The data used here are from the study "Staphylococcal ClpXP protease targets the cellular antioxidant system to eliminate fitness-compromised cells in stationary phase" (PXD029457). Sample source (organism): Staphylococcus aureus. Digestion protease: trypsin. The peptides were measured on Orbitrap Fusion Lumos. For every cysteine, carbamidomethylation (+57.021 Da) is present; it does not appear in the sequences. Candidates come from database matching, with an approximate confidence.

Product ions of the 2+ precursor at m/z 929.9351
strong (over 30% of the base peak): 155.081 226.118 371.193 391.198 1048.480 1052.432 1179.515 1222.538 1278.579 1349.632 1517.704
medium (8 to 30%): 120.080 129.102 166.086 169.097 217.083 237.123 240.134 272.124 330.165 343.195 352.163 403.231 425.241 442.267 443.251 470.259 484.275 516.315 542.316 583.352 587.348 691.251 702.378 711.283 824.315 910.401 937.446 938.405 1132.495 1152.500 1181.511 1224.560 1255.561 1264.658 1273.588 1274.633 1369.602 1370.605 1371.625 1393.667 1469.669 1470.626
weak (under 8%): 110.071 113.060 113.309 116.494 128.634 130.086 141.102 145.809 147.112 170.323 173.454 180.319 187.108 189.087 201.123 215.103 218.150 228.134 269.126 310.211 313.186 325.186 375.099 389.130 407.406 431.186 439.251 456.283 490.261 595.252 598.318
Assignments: y1 166.086, y2 237.123, y4 391.198, y5 490.261, y13 1393.667, b3 352.163, b5 595.252, b7 824.315, b9 1052.432, b11 1222.538, b12 1369.602, int PGA 226.118, int VPGA 325.186, H immonium 110.071, F immonium 120.080, b12+i 1370.605
Proposed sequence: HDVNEDNIDVAFVPGAF (99%)
Modifications: none; Theoretical neutral mass: 1857.8533 Da; Precursor error: +1.2 ppm; Source protein: 6,7-dimethyl-8-ribityllumazine synthase (ribH, P0C600); Location: 40-56; Species: Staphylococcus aureus; Termini: one end was not made by the enzyme; Order taken from the database: H1-V3, D6-N7, I8-D9, V10-A11, P14-G15